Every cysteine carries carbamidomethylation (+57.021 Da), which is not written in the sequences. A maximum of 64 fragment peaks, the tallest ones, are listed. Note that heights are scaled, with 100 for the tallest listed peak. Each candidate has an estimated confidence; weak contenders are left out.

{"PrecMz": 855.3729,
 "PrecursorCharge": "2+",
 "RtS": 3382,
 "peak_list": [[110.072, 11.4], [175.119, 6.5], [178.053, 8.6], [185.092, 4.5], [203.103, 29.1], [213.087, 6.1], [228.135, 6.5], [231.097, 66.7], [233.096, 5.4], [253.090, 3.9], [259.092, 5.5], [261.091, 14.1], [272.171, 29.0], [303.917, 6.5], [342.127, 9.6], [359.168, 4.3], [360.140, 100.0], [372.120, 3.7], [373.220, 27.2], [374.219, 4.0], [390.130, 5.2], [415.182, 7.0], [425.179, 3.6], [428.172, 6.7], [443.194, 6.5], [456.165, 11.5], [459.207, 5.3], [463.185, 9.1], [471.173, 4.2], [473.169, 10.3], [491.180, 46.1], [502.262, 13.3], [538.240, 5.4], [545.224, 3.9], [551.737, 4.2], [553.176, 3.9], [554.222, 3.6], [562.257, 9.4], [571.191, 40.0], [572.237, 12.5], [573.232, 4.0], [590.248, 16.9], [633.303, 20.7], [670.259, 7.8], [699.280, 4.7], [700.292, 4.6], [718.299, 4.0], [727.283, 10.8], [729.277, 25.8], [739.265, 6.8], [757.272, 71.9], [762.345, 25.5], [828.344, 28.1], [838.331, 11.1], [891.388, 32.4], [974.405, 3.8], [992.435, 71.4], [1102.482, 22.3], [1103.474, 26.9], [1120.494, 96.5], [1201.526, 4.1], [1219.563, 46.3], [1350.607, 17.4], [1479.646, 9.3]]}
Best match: TEEMVQTEEMETPR 0.99
Modifications: none
Molecular formula: C68H112N18O29S2
Calculated mass: 1708.7284 Da
Explained intensity: 71%
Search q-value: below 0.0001
Protein: BAG family molecular chaperone regulator 1 (Bag1, Q60739)
Residues: 140-153
Order taken from the database: T1-E2
Peaks accounted for: 360.140 (b3); 1120.494 (y9); 992.435 (y8); 231.097 (b2); 1219.563 (y10); 491.180 (b4); 891.388 (y7); 203.103 (a2); 272.171 (y2); 373.220 (y3); 1103.474 (y9-NH3); 762.345 (y6); 1102.482 (y9-H2O); 633.303 (y5); 1350.607 (y11); 590.248 (b5); 261.091 (internal EM); 502.262 (y4); 572.237 (b5-H2O); 473.169 (b4-H2O); 342.127 (b3-H2O); 562.257 (a5); 1479.646 (y12); 463.185 (a4); 175.119 (y1); 228.135 (internal VQ); 213.087 (b2-H2O); 259.092 (internal EE); 233.096 (internal EM-CO); 390.130 (internal EEM); 700.292 (b6-H2O); 372.120 (internal EEM-H2O)

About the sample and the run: Biological source: Mus musculus. The sample: genotype: wild type; health: healthy. The sample was digested using trypsin. Fragment spectra were generated by HCD and measured on Q Exactive HF-X.